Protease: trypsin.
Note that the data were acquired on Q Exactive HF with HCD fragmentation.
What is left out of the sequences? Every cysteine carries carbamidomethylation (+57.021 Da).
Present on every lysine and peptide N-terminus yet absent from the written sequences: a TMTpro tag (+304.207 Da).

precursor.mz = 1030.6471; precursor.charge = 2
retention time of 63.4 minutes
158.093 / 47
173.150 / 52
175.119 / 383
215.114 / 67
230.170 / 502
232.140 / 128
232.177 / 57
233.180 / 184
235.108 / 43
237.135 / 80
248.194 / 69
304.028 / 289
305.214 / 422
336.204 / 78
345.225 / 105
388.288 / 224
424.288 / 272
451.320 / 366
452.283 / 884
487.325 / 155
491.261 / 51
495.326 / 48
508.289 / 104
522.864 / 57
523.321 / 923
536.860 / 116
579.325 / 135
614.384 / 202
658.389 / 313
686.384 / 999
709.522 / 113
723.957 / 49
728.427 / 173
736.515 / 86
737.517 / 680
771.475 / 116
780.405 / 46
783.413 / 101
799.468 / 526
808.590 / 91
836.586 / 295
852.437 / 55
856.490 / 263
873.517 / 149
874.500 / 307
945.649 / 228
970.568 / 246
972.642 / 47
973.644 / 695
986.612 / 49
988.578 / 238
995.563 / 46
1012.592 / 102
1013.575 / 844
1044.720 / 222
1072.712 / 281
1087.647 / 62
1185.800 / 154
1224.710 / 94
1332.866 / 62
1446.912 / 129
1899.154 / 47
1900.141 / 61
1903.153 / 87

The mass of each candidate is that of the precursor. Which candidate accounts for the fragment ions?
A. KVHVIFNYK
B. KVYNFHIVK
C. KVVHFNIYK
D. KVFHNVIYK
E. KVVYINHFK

Option A, KVHVIFNYK. How many b and y ions does each candidate match? 15 for A, 4 for B, 10 for C, 7 for D and 4 for E.

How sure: 99%
Identified fragments: y1+ at 451.320; y2+ at 614.384; y3+ at 728.427; y5+ at 988.578; y6+ at 1087.647; y7+ at 1224.710; b1+ at 737.517; b2+ at 836.586; b3+ at 973.644; b4+ at 1072.712; b4++ at 536.860; b5+ at 1185.800; b6+ at 1332.866; b7+ at 1446.912; b7++ at 723.957; a1+ at 709.522; a2+ at 808.590; a3+ at 945.649; a4+ at 1044.720; VHV internal at 336.204; tag ion at 305.214